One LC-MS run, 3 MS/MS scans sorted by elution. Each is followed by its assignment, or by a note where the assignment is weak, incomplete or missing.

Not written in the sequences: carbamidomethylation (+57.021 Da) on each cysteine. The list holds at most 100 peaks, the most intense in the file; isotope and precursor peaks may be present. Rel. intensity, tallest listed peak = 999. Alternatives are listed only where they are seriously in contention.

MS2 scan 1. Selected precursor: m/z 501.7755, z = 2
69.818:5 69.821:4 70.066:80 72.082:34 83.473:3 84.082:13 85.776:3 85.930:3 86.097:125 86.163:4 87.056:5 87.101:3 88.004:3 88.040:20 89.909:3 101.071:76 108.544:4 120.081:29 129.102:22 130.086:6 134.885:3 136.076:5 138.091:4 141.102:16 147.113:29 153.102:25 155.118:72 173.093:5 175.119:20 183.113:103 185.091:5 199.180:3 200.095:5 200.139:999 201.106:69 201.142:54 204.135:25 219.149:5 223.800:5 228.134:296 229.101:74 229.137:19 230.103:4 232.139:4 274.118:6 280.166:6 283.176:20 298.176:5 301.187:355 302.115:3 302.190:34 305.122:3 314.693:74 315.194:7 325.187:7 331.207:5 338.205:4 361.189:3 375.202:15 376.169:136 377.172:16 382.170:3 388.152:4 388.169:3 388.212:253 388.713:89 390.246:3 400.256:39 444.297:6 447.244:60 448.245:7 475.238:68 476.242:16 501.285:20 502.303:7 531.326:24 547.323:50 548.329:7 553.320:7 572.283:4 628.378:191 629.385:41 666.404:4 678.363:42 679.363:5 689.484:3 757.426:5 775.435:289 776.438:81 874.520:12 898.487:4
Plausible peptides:
* NLPMFVPGK	0.99
Order not shown by the fragments: N1-L2
Matched peaks: 147.113 y1, 204.135 y2, 301.187 y3, 400.256 y4, 547.323 y5, 678.363 y6, 388.212 y7++, 228.134 b2, 325.187 b3, 129.102 y1-H2O, 130.086 y1-NH3, 283.176 y3-H2O, 87.056 a1, 200.139 a2, 201.106 PM-CO internal, 229.101 PM internal, 376.169 PMF internal, 475.238 PMFV internal, 70.066 imm. P, 72.082 imm. V, 84.082 imm. K-NH3, 86.097 imm. L/I, 120.081 imm. F, 87.101 imm. L/I isotope, 201.142 a2 isotope, 229.137 b2 isotope, 230.103 PM internal isotope, 302.190 y3 isotope, 377.172 PMF internal isotope, 388.713 y7++ isotope, 476.242 PMFV internal isotope, 548.329 y5 isotope, 679.363 y6 isotope

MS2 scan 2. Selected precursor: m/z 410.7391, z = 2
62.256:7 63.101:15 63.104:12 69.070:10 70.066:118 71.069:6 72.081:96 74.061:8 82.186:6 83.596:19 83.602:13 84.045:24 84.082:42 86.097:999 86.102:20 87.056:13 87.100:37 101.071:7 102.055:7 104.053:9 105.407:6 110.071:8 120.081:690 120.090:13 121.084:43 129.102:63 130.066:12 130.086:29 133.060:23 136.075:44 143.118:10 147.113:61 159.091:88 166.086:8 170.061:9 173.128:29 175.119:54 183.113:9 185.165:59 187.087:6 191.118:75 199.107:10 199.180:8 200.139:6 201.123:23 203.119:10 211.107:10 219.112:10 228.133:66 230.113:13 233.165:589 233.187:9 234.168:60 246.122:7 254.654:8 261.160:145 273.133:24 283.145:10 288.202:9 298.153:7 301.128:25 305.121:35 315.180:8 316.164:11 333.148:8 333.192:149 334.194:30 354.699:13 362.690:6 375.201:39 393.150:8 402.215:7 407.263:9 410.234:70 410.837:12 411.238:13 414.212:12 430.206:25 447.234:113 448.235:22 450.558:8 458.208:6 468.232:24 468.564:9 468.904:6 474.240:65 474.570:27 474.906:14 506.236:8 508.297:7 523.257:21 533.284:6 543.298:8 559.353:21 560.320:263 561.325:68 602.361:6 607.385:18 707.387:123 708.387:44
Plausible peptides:
* INFKGNK	0.50
Matched peaks: 147.113 y1, 261.160 y2, 707.387 y6, 228.133 b2, 375.201 b3, 560.320 b5, 129.102 y1-H2O, 130.086 y1-NH3, 211.107 b2-NH3, 543.298 b5-NH3, 200.139 a2, 333.192 FKG internal, 447.234 NFKG internal, 84.082 imm. K-NH3, 86.097 imm. L/I, 87.056 imm. N, 120.081 imm. F, 87.100 imm. L/I isotope, 121.084 imm. F isotope, 334.194 FKG internal isotope, 448.235 NFKG internal isotope, 561.325 b5 isotope, 708.387 y6 isotope

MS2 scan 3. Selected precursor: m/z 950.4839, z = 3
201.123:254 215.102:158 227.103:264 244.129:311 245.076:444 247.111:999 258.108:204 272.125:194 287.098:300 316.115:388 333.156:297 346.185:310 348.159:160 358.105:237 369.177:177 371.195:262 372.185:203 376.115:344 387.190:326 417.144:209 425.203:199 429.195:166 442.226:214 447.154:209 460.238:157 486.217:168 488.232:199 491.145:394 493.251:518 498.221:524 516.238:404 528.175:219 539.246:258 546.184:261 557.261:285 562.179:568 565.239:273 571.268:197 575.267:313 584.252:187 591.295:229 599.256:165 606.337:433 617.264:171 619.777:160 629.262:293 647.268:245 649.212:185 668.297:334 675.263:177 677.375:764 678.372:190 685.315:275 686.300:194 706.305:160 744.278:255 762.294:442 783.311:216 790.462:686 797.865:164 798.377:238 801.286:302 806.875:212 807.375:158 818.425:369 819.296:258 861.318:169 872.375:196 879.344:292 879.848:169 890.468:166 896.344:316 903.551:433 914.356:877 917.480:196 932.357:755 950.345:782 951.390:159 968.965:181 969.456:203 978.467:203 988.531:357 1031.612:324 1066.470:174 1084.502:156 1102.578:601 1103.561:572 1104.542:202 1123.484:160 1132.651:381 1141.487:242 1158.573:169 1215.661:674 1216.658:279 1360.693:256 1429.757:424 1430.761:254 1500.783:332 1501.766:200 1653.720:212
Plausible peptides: none found

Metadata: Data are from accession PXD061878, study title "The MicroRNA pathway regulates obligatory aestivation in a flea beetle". Material from Psylliodes chrysocephalus was analysed. Experimental condition: material: whole body, adult females (pool of 4). The proteins underwent trypsin digestion. Instrument: Q Exactive, HCD.